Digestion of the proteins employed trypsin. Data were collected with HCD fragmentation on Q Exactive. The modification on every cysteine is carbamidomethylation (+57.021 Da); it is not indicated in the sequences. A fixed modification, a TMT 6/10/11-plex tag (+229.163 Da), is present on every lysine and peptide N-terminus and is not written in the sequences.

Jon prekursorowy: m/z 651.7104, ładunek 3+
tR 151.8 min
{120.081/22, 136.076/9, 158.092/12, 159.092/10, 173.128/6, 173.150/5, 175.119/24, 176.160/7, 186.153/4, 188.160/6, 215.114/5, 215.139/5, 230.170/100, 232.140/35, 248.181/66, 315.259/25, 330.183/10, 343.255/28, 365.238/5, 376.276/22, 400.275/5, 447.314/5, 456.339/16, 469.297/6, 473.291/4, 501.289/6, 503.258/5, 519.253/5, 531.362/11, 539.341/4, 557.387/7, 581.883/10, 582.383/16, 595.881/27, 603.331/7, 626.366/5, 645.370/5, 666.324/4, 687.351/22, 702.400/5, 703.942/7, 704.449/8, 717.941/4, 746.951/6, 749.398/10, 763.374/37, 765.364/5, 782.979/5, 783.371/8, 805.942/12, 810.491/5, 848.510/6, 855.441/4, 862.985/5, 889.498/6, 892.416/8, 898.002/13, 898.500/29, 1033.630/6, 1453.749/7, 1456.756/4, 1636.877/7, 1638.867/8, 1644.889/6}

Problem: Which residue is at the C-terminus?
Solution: R, arginine.

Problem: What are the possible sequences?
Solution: ILTFKEPFGTEGR (confidence 99%)

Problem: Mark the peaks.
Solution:
ion	m/z
immonium F	120.081
y1-NH3	158.092
y1	175.119
y2-NH3	215.114
tag ion	230.170
y2	232.140
a1	315.259
b1	343.255
b2	456.339
y5	519.253
b5++	531.362
b3	557.387
b6++	595.881
y6	666.324
b4	704.449
b8++	717.941
y11++	749.398
y7	763.374
y12++	805.942
y8	892.416

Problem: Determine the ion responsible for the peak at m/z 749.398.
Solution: m/z 749.398 is identified as y11++, representing the last 11 residues (TFKEPFGTEGR), charge 2+.

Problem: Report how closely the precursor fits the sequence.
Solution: theoretical_mz=651.7118; error=-2.2 ppm.